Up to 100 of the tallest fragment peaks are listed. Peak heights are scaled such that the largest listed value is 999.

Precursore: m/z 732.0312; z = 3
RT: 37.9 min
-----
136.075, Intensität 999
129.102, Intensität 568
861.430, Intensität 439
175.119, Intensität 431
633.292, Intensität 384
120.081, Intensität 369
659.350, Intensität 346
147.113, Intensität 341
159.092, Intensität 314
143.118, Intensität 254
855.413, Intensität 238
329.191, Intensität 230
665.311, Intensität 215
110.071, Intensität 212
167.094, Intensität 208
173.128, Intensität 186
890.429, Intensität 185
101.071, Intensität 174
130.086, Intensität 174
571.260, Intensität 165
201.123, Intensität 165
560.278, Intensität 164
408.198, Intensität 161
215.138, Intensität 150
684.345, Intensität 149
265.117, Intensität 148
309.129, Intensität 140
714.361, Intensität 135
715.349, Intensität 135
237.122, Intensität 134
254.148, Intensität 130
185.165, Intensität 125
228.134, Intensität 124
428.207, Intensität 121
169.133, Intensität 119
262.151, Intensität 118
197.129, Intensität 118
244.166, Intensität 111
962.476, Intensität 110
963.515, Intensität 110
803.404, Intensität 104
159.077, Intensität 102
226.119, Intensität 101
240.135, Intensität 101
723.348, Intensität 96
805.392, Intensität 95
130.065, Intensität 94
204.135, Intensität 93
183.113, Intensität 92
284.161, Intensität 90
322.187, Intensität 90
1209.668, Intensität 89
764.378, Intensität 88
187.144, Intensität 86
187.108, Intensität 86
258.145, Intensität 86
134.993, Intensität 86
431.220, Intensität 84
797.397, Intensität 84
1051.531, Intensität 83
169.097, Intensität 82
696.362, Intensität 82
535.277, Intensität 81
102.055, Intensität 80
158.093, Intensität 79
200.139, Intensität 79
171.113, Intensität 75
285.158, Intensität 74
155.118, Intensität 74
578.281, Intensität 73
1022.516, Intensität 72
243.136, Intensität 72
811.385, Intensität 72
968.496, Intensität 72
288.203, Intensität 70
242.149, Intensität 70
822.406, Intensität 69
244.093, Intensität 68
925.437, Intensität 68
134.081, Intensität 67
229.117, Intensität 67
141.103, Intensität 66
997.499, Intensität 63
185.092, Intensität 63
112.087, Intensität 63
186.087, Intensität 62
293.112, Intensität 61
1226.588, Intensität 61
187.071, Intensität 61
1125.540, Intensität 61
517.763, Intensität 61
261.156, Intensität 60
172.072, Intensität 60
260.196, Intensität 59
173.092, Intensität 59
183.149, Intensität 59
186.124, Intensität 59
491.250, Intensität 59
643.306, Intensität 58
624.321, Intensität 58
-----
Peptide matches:
  [+57.0215]-HNVYINGITYTPVSSTNEK (possible, 40%)
  H[+57.0215]NVYINGITYTPVSSTNEK (unlikely, 35%)
These differ only in where the modification sits.
Measured neutral mass: 2193.072 Da
Annotated peaks (best match):
147.113 → y(1) +K
491.250 → y(4) +TNE
578.281 → y(5) +S
665.311 → y(6) +S
764.378 → y(7) +V
861.430 → y(8) +P
431.220 → y(8)++
962.476 → y(9) +T
1125.540 → y(10) +Y
1226.588 → y(11) +T
309.129 → b(2) +[+57.0215]-HN
408.198 → b(3) +V
571.260 → b(4) +Y
684.345 → b(5) +I
855.413 → b(7) +NG
428.207 → b(7)++
968.496 → b(8) +I
535.277 → b(9)++ +T
129.102 → y(1)-H2O
130.086 → y(1)-NH3
258.145 → y(2)-H2O
237.122 → y(4)-H2O++
803.404 → y(15)-H2O++
1051.531 → b(9)-H2O
167.094 → a(1)
284.161 → internal PVS
285.158 → internal ING
102.055 → immonium E
110.071 → immonium H
136.075 → immonium Y

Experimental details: Cleavage enzyme: trypsin. MS instrument: Q Exactive HF-X.